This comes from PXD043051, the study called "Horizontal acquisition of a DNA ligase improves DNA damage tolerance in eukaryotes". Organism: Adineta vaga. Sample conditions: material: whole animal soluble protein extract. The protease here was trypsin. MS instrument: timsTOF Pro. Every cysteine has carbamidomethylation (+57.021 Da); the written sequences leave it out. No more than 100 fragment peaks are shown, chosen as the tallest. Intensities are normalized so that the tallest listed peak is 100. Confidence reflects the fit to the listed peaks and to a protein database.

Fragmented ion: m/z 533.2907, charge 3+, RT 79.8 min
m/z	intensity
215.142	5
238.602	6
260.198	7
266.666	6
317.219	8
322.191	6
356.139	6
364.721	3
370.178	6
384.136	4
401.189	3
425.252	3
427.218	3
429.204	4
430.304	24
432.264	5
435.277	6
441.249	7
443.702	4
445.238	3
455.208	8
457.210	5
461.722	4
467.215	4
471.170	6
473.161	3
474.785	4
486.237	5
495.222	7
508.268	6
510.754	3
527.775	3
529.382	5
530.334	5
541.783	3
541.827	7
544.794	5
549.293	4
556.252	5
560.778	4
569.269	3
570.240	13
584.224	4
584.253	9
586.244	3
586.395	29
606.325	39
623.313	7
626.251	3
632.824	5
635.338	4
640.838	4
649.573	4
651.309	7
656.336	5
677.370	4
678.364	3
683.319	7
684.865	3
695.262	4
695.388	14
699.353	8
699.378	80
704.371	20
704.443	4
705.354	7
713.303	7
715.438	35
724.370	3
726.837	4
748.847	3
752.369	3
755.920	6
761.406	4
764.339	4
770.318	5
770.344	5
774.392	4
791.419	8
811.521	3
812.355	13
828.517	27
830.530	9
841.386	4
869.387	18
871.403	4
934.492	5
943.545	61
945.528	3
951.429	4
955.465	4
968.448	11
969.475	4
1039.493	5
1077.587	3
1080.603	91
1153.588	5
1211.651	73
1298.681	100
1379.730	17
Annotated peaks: 260.198 y2+ +LK, 317.219 y3+ +G, 430.304 y4+ +L, 586.395 y6+ +GV, 715.438 y7+ +E, 828.517 y8+ +L, 943.545 y9+ +D, 1080.603 y10+ +H, 1211.651 y11+ +M, 606.325 y11++, 1298.681 y12+ +S, 699.378 y13++ +V, 755.920 y14++ +L, 770.344 b7+, 640.838 y12-H2O++, 1379.730 y13-H2O+, 356.139 int SMH, 384.136 int MHD, 455.208 int VSMH, 471.170 int SMHD, 495.222 int HDLE
Rank 1: SLVSMHDLEGVLGLK
Probability correct: 99%
Other possibilities: -
Modifications: none; Precursor error: -2.7 ppm; Explained intensity: 60%; Bonds covered: 12 of 14; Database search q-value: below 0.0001; Measured neutral mass: 1596.850 Da; Residues whose order the peaks leave open: G10-V11, L14-K15